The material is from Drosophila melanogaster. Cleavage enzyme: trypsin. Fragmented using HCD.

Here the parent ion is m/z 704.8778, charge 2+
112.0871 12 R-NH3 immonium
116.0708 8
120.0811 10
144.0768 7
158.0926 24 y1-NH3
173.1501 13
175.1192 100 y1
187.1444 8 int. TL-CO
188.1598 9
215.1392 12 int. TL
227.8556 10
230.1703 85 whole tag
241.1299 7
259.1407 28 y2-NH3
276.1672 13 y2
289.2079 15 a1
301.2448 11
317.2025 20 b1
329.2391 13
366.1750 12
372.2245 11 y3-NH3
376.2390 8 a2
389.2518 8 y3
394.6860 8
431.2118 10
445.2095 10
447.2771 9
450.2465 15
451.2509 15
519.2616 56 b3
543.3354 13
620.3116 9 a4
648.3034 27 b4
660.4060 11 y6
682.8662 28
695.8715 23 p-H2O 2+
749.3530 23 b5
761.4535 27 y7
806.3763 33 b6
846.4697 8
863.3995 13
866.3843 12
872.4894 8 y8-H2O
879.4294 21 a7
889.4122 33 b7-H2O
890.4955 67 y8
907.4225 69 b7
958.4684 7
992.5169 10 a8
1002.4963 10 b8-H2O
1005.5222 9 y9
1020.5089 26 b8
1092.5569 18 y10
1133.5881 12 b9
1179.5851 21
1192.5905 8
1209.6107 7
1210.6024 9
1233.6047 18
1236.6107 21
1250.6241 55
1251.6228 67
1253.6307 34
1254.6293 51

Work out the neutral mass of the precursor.
1407.741 Da, which is the difference m/z − 1.00728 multiplied by 2.

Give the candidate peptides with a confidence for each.
1. (+229.16)-SSDETGTLLTR	very high

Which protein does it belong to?
LD45607p (CG31879, Q7KTG0), residues 32 to 42.

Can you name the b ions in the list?
b1, b3, b4, b5, b6, b7, b8 and b9.